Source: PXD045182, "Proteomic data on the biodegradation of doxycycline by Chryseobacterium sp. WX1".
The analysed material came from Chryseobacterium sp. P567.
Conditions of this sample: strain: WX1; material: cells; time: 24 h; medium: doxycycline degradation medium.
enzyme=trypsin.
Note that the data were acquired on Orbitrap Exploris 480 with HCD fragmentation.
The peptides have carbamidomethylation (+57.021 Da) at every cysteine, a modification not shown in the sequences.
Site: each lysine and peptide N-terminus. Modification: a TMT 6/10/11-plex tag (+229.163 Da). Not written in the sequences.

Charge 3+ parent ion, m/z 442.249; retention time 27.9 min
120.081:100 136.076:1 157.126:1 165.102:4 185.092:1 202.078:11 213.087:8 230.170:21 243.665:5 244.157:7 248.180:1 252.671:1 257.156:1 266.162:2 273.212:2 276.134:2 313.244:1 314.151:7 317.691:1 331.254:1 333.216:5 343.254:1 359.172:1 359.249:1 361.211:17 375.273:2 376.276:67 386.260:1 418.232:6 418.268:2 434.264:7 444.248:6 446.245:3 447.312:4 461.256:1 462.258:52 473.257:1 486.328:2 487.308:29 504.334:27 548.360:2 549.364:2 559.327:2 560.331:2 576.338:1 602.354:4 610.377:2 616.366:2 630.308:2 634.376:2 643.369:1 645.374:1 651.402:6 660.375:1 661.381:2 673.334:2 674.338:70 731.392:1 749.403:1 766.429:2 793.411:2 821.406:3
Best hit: MTPDFQK
Certainty: near certain, 99%
Other possibilities: none
Modifications: only the fixed ones
Annotation:
mz,ion
376.276,y1
504.334,y2
252.671,y2++
651.402,y3
766.429,y4
361.211,b1
462.258,b2
674.338,b4
821.406,b5
359.249,y1-NH3
487.308,y2-NH3
244.157,y2-NH3++
634.376,y3-NH3
317.691,y3-NH3++
749.403,y4-NH3
444.248,b2-H2O
333.216,a1
434.264,a2
793.411,a5
185.092,internal PD-CO
213.087,internal PD
276.134,internal FQ
120.081,Imm-F
230.170,cleaved tag